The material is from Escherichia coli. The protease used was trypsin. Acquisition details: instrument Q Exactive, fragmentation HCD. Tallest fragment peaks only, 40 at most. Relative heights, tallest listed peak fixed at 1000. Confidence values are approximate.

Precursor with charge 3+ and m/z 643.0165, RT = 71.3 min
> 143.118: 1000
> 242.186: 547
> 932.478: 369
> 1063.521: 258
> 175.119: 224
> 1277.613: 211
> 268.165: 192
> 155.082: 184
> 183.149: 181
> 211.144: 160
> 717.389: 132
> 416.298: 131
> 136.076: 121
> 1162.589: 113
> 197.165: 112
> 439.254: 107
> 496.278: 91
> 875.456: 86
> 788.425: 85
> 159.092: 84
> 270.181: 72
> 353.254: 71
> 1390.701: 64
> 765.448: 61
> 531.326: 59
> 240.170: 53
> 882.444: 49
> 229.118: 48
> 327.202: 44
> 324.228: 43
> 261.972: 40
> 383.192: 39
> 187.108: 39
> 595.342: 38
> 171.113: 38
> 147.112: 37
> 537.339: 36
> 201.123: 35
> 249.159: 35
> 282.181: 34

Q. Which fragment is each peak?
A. 175.119 y1 +R, 416.298 y3 +LK, 531.326 y4 +D, 717.389 y6 +GE, 788.425 y7 +A, 875.456 y8 +S, 932.478 y9 +G, 1063.521 y10 +M, 1162.589 y11 +V, 1277.613 y12 +D, 1390.701 y13 +I, 171.113 b1 +(cam)-L, 270.181 b2 +V, 327.202 b3 +G, 537.339 b5 +PL, 765.448 b7 +ID, 143.118 a1, 242.186 a2, 155.082 internal-GP, 183.149 internal-PL-CO, 201.123 internal-ID-CO, 211.144 internal-PL, 229.118 internal-ID, 268.165 internal-GPL, 324.228 internal-PLI, 439.254 internal-PLID

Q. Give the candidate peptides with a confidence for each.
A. (cam)-LVGPLIDVMGSAGEDLKR
Posterior probability: 90%